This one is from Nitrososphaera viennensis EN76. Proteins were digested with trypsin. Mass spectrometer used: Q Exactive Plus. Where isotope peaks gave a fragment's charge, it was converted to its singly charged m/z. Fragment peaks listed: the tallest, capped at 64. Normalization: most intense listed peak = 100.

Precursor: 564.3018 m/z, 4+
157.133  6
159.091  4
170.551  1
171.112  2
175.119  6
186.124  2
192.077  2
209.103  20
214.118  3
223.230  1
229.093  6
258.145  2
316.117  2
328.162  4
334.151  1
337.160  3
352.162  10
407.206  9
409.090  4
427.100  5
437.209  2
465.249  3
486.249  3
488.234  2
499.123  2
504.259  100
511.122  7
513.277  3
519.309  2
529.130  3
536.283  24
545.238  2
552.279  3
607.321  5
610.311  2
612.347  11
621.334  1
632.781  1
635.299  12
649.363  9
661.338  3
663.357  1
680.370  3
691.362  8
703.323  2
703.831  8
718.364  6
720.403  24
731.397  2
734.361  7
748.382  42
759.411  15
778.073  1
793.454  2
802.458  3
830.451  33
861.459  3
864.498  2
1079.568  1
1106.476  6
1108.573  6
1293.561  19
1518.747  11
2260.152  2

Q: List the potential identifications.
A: VDHIAIAVNNVDEALKNYQK
Estimated probability: 99%
Not ruled out: none close

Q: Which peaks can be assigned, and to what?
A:
y2-NH3: 258.145
b3-H2O: 334.151
b3: 352.162
b4: 465.249
b5: 536.283
y4: 552.279
b6: 649.363
y11^2: 661.338
y5-NH3: 663.357
y5: 680.370
y12^2: 718.364
b7: 720.403
y6: 793.454
y7: 864.498
y9: 1108.573

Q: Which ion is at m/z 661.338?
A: The ion observed at m/z 661.338 is y11^2. It represents the last 11 residues (NVDEALKNYQK), charge 2+.